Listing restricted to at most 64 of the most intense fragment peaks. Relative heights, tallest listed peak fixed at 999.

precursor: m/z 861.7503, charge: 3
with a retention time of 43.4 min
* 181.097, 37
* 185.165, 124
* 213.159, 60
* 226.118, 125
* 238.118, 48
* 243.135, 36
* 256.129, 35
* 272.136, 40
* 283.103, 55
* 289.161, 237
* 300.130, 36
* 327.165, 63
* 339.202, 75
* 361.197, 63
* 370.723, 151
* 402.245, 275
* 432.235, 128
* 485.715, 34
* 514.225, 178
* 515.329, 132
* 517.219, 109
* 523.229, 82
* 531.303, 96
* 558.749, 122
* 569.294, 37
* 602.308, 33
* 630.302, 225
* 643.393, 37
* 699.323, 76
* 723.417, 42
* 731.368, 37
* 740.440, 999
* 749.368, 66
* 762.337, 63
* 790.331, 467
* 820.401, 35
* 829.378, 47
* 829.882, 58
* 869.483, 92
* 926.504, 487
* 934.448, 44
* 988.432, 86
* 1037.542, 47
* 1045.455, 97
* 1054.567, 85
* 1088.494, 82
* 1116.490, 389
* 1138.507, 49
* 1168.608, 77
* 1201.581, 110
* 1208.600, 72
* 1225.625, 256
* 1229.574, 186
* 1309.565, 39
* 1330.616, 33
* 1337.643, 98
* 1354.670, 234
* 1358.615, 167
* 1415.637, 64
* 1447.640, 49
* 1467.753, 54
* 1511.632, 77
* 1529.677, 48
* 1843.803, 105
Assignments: {"289.161": "y2 +NR", "402.245": "y3 +I", "515.329": "y4 +I", "643.393": "y5 +Q", "740.440": "y6 +P", "370.723": "y6^2", "869.483": "y7 +E", "926.504": "y8 +G", "1054.567": "y9 +Q", "1168.608": "y10 +N", "1225.625": "y11 +G", "1354.670": "y12 +E", "1467.753": "y13 +I", "517.219": "b4", "630.302": "b5 +I", "790.331": "b6 +C[Carbamidomethyl]", "988.432": "b8 +PT", "1045.455": "b9 +G", "523.229": "b9^2", "1116.490": "b10 +A", "558.749": "b10^2", "1229.574": "b11 +I", "1358.615": "b12 +E", "1415.637": "b13 +G", "1529.677": "b14 +N", "829.378": "b15^2 +Q", "1843.803": "b17 +GE", "272.136": "y2-NH3", "723.417": "y6-NH3", "1037.542": "y9-NH3", "1208.600": "y11-NH3", "1337.643": "y12-NH3", "485.715": "b8-H2O^2", "514.225": "b9-H2O^2", "699.323": "b13-H2O^2", "602.308": "a5", "762.337": "a6", "1088.494": "a10", "1201.581": "a11", "1330.616": "a12", "226.118": "int PQ", "238.118": "int PTG-H2O", "243.135": "int EI", "256.129": "int PTG", "300.130": "int GNQ", "327.165": "int PTGA", "339.202": "int PQI", "569.294": "int PTGAIE", "829.882": "b15^2+i"}
Peptide call: RC[Carbamidomethyl]AEIC[Carbamidomethyl]PTGAIEGNQGEPQIINR
ID confidence: 99%
Elemental formula: C105H175N35O37S2; Monoisotopic mass: 2582.2330 Da; Cleavages seen: 17 of 22; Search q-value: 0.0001; Protein's organism: Moorella thermoacetica; Residues whose order the peaks leave open: R1-E4, P7-T8, N22-R23

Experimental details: The sample was prepared from Moorella thermoacetica ATCC 39073. Recorded for this sample: strain: ATCC 39073; material: spores; treatment: sporulation at 55 °C; medium: meat liver agar; extract: total spore protein extract. enzyme=trypsin. Setup: Exactive Plus, HCD.